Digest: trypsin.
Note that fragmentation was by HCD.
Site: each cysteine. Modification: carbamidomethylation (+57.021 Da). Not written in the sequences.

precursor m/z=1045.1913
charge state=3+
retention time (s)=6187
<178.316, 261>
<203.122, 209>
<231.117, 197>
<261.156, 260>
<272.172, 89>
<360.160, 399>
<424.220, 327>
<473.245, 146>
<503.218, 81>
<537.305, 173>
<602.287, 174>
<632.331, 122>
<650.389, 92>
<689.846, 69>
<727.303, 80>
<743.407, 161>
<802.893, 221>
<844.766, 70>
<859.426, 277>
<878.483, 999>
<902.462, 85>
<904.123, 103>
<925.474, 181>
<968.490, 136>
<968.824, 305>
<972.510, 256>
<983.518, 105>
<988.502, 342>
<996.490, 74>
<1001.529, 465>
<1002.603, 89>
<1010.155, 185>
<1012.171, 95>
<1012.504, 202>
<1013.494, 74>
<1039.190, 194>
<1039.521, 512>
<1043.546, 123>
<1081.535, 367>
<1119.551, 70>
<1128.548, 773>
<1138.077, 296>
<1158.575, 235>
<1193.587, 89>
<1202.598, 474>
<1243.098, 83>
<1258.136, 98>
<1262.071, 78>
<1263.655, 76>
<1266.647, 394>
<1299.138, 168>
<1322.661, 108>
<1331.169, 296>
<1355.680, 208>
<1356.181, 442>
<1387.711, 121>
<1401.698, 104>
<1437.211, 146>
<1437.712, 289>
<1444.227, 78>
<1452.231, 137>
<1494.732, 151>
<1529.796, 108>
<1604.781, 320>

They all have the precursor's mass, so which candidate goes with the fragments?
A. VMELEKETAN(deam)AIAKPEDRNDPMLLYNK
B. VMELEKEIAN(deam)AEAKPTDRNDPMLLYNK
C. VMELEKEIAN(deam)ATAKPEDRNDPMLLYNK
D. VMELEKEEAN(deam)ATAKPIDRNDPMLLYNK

C, sequence VMELEKEIAN(deam)ATAKPEDRNDPMLLYNK.

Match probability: 99%
Identified fragments: 203.122 a2, 231.117 b2, 261.156 y2, 360.160 b3, 424.220 y3, 473.245 b4, 503.218 internal-MELE, 537.305 y4, 602.287 b5, 632.331 y10 2+, 650.389 y5, 689.846 y11 2+, 727.303 internal-PEDRND, 802.893 y13 2+, 859.426 b7, 878.483 y7, 902.462 y15 2+, 925.474 y24 3+, 968.490 y25 3+, 968.824 y25 3+ isotope, 972.510 b8, 988.502 y17 2+, 1012.171 y26 3+, 1012.504 y26 3+ isotope, 1039.190 parent-H2O 3+, 1039.521 parent-NH3 3+, 1043.546 b9, 1081.535 y19 2+, 1119.551 b20-H2O 2+, 1128.548 b20 2+, 1138.077 y20 2+, 1158.575 b10, 1193.587 y21-H2O 2+, 1202.598 y21 2+, 1258.136 y22-NH3 2+, 1263.655 y10, 1266.647 y22 2+, 1299.138 b23 2+, 1322.661 y23-NH3 2+, 1331.169 y23 2+, 1355.680 b24 2+, 1356.181 b24 2+ isotope, 1387.711 y24 2+, 1401.698 b13, 1437.211 b25 2+, 1437.712 b25 2+ isotope, 1452.231 y25 2+, 1529.796 b14, 1604.781 y13